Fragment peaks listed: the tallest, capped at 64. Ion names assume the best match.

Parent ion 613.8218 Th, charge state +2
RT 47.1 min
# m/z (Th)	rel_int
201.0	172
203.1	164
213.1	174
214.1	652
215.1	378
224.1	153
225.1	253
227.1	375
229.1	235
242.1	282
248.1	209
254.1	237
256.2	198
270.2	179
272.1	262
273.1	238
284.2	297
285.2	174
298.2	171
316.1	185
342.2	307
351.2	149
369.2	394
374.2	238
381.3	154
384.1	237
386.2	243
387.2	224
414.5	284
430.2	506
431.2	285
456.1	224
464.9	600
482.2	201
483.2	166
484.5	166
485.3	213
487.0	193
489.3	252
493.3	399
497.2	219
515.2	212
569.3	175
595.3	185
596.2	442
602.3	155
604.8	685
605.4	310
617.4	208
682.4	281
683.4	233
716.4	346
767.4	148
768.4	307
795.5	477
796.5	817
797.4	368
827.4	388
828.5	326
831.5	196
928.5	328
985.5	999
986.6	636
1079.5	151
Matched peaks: 374.2 y3; 489.3 y4; 602.3 y5; 716.4 y6; 831.5 y7; 928.5 y8; 464.9 y8^2; 985.5 y9; 242.1 b2; 224.1 b2-H2O; 225.1 b2-NH3; 214.1 a2; 493.3 y9^2 or b5-H2O; 604.8 prec-H2O^2; 986.6 y9 13C
Putative peptide: QLGPDNLDNLK - high
Theoretical neutral mass: 1225.6303 Da; Error: -1.0 ppm; Intensity explained: 32%; Cleavages seen: 7 of 10; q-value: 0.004; Source protein: Nascent polypeptide-associated complex subunit beta (At1g73230, Q9CAT7); Protein positions: 103-113; Peptide ends: one end was not made by the enzyme

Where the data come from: Taxon: Arabidopsis thaliana. The sample: genotype: DCS6 overexpression (YFP tag); treatment: immunoprecipitation bait DCS6 (YFP tag). Digestion protease: trypsin. Note that the data were acquired on Orbitrap Fusion with HCD fragmentation. Fragment masses are of low resolution, good to about 0.5 m/z.